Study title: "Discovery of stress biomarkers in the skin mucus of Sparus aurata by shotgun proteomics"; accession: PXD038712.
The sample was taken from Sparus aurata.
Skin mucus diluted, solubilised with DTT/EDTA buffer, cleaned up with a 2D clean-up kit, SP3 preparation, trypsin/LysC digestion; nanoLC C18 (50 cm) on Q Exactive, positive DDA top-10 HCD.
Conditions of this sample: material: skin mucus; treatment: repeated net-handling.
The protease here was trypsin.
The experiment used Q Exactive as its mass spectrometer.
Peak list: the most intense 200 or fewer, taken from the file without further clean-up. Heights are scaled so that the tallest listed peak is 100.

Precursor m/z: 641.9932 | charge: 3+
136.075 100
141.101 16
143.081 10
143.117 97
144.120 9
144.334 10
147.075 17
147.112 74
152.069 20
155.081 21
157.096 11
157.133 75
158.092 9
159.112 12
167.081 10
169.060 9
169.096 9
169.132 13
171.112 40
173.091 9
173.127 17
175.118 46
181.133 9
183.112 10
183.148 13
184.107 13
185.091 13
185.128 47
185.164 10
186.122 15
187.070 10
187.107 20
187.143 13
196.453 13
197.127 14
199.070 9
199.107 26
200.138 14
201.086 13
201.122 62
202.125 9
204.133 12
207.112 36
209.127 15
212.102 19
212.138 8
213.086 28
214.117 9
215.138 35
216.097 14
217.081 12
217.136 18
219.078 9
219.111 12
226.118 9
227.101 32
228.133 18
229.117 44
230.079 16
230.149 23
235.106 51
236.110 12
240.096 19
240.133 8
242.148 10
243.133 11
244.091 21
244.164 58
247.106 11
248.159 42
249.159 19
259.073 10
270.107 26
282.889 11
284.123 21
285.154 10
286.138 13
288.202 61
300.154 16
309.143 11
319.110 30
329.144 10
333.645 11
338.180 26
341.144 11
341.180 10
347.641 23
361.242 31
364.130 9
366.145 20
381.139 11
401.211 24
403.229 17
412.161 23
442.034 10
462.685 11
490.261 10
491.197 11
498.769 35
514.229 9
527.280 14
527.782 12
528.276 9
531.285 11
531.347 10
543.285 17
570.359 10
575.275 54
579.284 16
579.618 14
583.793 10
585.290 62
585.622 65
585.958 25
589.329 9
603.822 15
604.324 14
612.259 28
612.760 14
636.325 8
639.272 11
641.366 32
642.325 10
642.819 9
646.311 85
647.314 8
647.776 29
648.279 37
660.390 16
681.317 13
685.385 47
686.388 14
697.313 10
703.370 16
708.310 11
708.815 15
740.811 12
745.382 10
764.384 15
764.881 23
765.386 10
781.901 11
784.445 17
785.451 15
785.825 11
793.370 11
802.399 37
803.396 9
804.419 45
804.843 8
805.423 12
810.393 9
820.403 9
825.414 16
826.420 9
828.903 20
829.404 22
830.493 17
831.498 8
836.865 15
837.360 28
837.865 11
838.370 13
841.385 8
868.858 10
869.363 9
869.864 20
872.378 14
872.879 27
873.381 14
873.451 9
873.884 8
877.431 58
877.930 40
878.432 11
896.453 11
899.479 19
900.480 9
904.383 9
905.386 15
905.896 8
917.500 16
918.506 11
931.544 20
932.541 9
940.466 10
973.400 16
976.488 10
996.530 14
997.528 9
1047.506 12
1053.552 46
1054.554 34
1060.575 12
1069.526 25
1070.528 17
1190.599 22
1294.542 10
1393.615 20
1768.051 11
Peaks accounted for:
m/z 143.117: a2+
m/z 144.120: a2+ iso1
m/z 147.112: y1+
m/z 171.112: b2+
m/z 230.149: y2-H2O+
m/z 248.159: y2+
m/z 361.242: y3+
m/z 531.347: y5+
m/z 585.290: y16+++
m/z 585.622: y16+++ iso1
m/z 585.958: y16+++ iso2
m/z 660.390: y6+
m/z 697.313: b13++
m/z 764.384: y14++
m/z 764.881: y14++ iso1
m/z 765.386: y14++ iso2
m/z 828.903: y15++
m/z 829.404: y15++ iso1
m/z 830.493: y8+
m/z 831.498: y8+ iso1
m/z 877.431: y16++
m/z 877.930: y16++ iso1
m/z 878.432: y16++ iso2
m/z 931.544: y9+
m/z 932.541: y9+ iso1
m/z 1060.575: y10+
m/z 1393.615: b13+
Peptide matches:
* GLPENESHETGLEAVITK (confidence 0.99)
Monoisotopic mass: 1922.9585 Da
Error: -0.4 ppm
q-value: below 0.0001
Taxon: Sparus aurata
Neutral mass: 1922.958 Da